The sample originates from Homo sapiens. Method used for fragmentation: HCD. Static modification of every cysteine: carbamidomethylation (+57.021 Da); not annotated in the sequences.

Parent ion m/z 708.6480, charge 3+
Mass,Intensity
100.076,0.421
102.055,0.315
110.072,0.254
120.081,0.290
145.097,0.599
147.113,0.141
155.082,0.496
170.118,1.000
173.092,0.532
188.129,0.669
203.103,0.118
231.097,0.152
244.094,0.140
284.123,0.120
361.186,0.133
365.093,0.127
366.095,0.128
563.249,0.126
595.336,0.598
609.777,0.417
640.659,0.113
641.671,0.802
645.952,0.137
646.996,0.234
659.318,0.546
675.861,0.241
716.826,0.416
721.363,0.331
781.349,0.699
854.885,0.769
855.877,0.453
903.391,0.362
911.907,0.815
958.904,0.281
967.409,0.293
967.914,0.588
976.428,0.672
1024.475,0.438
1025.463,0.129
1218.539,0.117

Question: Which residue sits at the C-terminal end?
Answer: Lysine (K)

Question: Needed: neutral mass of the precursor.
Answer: The calculation (m/z − 1.00728) × 3 returns 2122.922 Da.

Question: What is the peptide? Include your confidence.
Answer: ATENFEDVGHSTDAREMSK [99%]

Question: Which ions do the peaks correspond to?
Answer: 147.113: y1 | 721.363: y6 | 361.186: y6^2+ | 1024.475: y9 | 1218.539: y11 | 609.777: y11^2+ | 659.318: y12^2+ | 716.826: y13^2+ | 781.349: y14^2+ | 854.885: y15^2+ | 911.907: y16^2+ | 976.428: y17^2+ | 173.092: b2 | 563.249: b5 | 903.391: y16-NH3^2+ | 967.409: y17-H2O^2+ | 967.914: y17-NH3^2+ | 155.082: b2-H2O | 284.123: b3-H2O | 145.097: a2 | 203.103: internal-TE-CO | 231.097: internal-TE | 244.094: internal-EN | 102.055: immonium E | 110.072: immonium H | 120.081: immonium F